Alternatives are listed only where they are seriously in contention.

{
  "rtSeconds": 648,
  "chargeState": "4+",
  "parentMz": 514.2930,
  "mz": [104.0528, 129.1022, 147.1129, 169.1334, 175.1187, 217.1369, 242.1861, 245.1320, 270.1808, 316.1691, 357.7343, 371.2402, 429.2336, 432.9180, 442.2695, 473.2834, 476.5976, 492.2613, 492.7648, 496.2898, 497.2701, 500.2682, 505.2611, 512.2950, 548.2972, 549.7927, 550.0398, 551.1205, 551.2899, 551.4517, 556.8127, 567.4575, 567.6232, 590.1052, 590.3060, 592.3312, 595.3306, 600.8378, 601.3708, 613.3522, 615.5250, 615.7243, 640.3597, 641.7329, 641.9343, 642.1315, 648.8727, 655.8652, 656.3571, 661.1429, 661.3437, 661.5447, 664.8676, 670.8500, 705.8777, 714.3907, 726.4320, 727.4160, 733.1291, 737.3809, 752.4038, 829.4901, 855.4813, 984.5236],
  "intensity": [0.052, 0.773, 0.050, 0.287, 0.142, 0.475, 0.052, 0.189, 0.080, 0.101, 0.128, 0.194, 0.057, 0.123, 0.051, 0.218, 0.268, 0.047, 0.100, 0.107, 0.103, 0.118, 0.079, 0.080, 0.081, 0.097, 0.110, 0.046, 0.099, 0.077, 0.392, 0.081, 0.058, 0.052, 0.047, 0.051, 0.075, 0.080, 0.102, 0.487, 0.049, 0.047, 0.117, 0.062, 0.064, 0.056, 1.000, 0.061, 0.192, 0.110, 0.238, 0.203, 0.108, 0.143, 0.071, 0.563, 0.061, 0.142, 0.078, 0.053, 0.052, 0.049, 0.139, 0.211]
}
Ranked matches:
#1 VRQGATLQENKDIKGQIR | very high, 99%
Elemental formula: C86H152N30O28
Calculated mass: 2053.1392 Da
Explained intensity: 15%
Bond coverage: 8 of 17
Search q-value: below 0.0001
Precursor neutral mass: 2053.143 Da
Residues the ladder does not order: V1-A5, T6-L7, N10-K11, I13-K14, G15-I17
Labelled peaks: 175.1187 -> y1; 357.7343 -> y6^2+; 473.2834 -> y4; 492.2613 -> b9^2+; 512.2950 -> b5; 592.3312 -> y10-NH3^2+; 595.3306 -> b6-H2O; 600.8378 -> y10^2+; 655.8652 -> y11-H2O^2+; 656.3571 -> y11-NH3^2+; 664.8676 -> y11^2+; 670.8500 -> b12^2+; 726.4320 -> b7; 829.4901 -> y7
Probable co-eluting peptide: IMALKEQNGGKPVR (3+, m/z 514.29): 245.1320 -> b2; 316.1691 -> b3; 371.2402 -> y3; 727.4160 -> y7; 855.4813 -> y8; 984.5236 -> y9

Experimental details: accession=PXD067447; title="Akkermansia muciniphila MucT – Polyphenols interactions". This sample is of Akkermansia muciniphila ATCC BAA-835 origin. Conditions of this sample: strain: MucT (ATCC BAA-835); material: cells; medium: basal medium; treatment: vehicle control; time: 21 h. Enzyme: trypsin. Peptides were fragmented with HCD and the spectra were recorded on Orbitrap Exploris 480.